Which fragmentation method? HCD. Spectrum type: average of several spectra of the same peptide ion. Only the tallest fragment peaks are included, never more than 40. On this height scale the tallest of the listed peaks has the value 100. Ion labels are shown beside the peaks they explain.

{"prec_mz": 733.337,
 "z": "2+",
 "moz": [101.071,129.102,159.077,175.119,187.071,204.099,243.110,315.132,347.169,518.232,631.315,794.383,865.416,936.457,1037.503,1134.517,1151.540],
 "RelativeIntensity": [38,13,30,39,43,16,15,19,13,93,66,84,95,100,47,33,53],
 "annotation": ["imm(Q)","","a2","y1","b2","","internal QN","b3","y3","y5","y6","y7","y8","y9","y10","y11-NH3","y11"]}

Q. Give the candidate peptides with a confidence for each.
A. {"DAQNTAAYIGNGDR": "99%"}

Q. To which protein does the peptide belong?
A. Outer membrane porin C (ompC, P06996), residues 225 to 238.